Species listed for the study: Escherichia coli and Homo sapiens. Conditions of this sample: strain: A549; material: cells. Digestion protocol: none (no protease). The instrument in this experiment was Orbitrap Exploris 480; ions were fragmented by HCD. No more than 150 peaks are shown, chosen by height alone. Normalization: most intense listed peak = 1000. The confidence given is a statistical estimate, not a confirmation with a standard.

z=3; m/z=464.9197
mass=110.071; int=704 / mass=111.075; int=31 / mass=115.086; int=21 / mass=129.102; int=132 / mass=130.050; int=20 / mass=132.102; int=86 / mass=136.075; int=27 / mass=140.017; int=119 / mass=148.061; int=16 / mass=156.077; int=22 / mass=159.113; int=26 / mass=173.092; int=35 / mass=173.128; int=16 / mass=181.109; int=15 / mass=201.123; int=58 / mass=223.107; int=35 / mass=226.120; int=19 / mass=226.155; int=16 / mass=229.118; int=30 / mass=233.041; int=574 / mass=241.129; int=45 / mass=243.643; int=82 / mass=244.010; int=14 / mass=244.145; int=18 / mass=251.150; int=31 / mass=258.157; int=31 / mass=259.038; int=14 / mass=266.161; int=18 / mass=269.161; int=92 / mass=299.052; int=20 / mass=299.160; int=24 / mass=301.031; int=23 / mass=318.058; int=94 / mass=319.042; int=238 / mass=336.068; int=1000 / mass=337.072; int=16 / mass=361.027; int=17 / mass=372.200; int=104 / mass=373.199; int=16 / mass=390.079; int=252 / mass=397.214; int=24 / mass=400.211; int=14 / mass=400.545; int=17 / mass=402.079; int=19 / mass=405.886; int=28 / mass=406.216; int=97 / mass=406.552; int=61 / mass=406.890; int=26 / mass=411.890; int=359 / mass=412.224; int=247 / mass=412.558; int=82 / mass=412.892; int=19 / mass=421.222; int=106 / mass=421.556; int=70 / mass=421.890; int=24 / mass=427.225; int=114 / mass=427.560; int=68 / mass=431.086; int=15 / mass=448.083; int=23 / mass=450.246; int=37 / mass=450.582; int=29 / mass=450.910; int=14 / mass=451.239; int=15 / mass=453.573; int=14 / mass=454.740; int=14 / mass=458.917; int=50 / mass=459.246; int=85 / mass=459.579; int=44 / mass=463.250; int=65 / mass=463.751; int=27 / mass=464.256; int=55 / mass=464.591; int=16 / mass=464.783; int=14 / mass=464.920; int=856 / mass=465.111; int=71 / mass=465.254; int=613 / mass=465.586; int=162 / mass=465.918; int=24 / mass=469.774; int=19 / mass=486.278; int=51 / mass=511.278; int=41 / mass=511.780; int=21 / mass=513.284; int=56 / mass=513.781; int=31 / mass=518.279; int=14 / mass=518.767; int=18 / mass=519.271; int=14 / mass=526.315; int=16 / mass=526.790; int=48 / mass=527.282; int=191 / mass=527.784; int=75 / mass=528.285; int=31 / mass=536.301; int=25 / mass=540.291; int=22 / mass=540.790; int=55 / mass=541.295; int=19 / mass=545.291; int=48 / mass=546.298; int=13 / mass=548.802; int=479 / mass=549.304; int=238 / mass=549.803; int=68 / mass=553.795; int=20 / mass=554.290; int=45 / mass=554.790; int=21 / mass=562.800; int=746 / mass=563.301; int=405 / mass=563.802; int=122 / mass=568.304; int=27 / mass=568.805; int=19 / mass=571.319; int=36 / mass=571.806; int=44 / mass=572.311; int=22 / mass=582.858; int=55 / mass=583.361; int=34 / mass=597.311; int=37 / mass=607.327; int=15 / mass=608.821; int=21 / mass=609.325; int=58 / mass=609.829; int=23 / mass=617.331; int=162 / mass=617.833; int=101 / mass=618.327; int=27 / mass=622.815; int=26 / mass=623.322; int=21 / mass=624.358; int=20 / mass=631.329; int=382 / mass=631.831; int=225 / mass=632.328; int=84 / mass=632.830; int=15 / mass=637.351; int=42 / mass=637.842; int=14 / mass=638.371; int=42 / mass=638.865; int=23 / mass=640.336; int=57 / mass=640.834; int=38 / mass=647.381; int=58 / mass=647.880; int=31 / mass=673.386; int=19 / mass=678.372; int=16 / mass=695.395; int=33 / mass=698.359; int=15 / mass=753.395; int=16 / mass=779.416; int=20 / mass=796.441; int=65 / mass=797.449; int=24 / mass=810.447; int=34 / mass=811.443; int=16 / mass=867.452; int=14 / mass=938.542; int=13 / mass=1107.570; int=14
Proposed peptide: TRNPQTARQAHL
Posterior probability: 99%
Mods: none
Calculated monoisotopic mass: 1391.7382 Da
Mass error: -0.7 ppm
Cleavages seen: 9 of 11
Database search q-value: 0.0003
Protein: Pyruvate kinase PKM (PKM, P14618)
Organism: Homo sapiens
Matched peaks: 110.071 H immonium | 111.075 H immonium iso1 | 132.102 y(1) | 241.129 b(2)-NH3 | 251.150 y(2)-H2O | 258.157 b(2) | 269.161 y(2) | 299.160 b(5)++ | 372.200 b(3) | 373.199 b(3) iso1 | 450.246 y(4)-H2O | 451.239 b(4)-H2O | 454.740 b(8)-NH3++ | 458.917 p-H2O+++ | 459.246 p-NH3+++ | 459.579 p-NH3+++ iso1 | 463.250 b(8)++ | 463.751 b(8)++ iso1 | 464.920 p+++ | 465.254 p+++ iso1 | 465.586 p+++ iso2 | 465.918 p+++ iso3 | 511.278 y(9)++ | 511.780 y(9)++ iso1 | 518.279 b(9)-H2O++ | 518.767 b(9)-NH3++ | 519.271 b(9)-NH3++ iso1 | 527.282 b(9)++ | 527.784 b(9)++ iso1 | 528.285 b(9)++ iso2 | 553.795 b(10)-H2O++ | 554.290 b(10)-NH3++ | 554.790 b(10)-NH3++ iso1 | 562.800 b(10)++ | 563.301 b(10)++ iso1 | 563.802 b(10)++ iso2 | 568.304 y(10)++ | 568.805 y(10)++ iso1 | 597.311 b(5) | 607.327 y(5)-NH3 | 622.815 b(11)-NH3++ | 623.322 b(11)-NH3++ iso1 | 624.358 y(5) | 631.329 b(11)++ | 631.831 b(11)++ iso1 | 632.328 b(11)++ iso2 | 632.830 b(11)++ iso3 | 637.351 y(11)-H2O++ | 637.842 y(11)-NH3++ | 678.372 y(6)-NH3 | 695.395 y(6) | 698.359 b(6) | 779.416 y(7)-NH3 | 796.441 y(7) | 797.449 y(7) iso1 | 1107.570 b(10)-NH3